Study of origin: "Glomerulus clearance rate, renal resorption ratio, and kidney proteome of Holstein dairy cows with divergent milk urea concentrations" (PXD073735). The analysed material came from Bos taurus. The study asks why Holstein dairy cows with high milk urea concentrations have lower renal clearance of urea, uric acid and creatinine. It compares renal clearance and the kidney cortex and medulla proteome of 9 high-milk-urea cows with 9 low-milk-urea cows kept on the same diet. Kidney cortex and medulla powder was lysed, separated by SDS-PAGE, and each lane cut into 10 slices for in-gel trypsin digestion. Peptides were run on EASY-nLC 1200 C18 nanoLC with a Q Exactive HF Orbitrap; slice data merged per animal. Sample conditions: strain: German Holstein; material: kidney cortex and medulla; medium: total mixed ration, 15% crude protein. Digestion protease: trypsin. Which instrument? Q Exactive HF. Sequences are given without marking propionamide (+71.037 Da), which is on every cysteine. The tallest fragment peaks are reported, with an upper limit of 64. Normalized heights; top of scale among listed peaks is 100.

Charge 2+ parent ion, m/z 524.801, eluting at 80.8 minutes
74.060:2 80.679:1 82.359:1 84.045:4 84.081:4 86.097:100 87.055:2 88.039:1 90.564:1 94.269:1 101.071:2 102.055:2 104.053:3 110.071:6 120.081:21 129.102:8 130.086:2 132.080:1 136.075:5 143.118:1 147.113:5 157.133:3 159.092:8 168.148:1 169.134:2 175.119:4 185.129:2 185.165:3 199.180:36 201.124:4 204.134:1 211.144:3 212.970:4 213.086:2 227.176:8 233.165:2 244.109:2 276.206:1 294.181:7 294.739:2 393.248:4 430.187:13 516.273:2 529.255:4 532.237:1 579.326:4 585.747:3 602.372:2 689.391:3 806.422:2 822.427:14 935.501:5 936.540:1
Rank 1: LLGWWVFK, probability 99%
PTMs: none
Cleavages seen: 6 of 7
Source protein: Polyprenol dehydrogenase (DHRSX, A0AAA9TWU9)
Matched peaks:
* 84.081 = immonium K-17
* 86.097 = immonium L/I
* 120.081 = immonium F
* 129.102 = y1-18
* 130.086 = y1-17
* 147.113 = y1
* 159.092 = immonium W
* 199.180 = a2
* 227.176 = b2
* 244.109 = int(GW)
* 294.181 = y2
* 393.248 = y3
* 430.187 = int(GWW)
* 529.255 = int(GWWV)
* 579.326 = y4
* 822.427 = y6
* 935.501 = y7